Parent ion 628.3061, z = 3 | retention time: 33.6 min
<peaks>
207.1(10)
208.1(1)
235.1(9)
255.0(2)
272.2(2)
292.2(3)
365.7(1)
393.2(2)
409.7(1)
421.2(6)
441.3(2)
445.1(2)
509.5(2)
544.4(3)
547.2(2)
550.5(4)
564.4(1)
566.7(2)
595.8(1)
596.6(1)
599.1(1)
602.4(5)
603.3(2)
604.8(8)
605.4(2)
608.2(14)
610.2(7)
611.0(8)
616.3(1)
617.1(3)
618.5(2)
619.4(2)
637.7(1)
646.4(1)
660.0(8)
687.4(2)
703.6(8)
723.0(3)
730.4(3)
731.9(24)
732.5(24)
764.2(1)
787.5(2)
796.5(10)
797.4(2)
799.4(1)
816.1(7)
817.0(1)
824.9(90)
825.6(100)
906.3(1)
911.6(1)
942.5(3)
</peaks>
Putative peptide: AYGEGSVSDESAGKLQER
Confidence: very high
Mods: none
Formula: C77H123N23O32
Calculated monoisotopic mass: 1881.8704 Da
Share of listed intensity explained: 50%
Backbone bonds with an ion: 9 of 17
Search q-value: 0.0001
Peak assignments: 207.1 (a2), 235.1 (b2), 292.2 (b3), 421.2 (b4), 550.5 (y16^3), 566.7 (y10^2), 604.8 (y17^3), 610.2 (y11^2), 660.0 (y12^2), 703.6 (y13^2), 723.0 (y14-H2O^2), 730.4 (y6), 731.9 (y14^2), 796.5 (y15^2), 816.1 (y16-H2O^2), 824.9 (y16^2)

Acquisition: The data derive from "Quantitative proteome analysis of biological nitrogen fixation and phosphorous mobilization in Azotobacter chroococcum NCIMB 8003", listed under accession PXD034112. Experimental condition: organism: Azotobacter chroococcum; strain: NCIMB 8003; material: cells. Protein cleavage by trypsin. Measured on Orbitrap Fusion (CID). The fragment scans are low resolution (about ±0.5 m/z).